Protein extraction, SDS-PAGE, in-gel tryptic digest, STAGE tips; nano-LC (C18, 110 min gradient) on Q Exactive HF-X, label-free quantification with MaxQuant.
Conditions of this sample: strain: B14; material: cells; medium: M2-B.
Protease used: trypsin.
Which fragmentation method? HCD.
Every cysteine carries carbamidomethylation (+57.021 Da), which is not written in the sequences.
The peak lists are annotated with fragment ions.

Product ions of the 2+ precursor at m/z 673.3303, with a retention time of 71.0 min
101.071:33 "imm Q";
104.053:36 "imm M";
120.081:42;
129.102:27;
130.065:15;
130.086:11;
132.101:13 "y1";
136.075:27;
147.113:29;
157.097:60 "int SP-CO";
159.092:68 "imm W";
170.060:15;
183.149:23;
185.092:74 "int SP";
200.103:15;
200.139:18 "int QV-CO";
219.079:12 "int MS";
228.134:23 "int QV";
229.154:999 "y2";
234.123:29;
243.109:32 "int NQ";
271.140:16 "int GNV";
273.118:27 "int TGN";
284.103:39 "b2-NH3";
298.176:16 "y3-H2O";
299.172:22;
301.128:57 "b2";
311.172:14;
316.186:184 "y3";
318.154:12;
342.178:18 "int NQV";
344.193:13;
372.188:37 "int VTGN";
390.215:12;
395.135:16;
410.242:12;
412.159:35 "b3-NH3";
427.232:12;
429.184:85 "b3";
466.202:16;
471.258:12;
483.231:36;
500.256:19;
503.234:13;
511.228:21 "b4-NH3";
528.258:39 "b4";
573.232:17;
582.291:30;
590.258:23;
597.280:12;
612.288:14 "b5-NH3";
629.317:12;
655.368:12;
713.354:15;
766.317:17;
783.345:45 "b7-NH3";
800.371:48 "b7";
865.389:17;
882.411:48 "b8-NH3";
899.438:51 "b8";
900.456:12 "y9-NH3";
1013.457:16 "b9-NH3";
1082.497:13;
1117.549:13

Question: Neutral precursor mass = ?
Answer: It comes to 1344.646 Da, via (m/z − 1.00728) × 2.

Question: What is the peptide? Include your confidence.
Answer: WNQVTGNVMSPL (99%)

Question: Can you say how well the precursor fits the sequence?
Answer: m/z (calc) = 673.3321; error = -2.7 ppm.

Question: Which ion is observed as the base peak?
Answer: m/z 229.154 = y2; the last 2 residues (PL), charge 1+.

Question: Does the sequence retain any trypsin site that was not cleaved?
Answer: It has none.

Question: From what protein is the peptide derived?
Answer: Outer membrane protein (PBR_0330, D8DXY1), residues 314 to 325.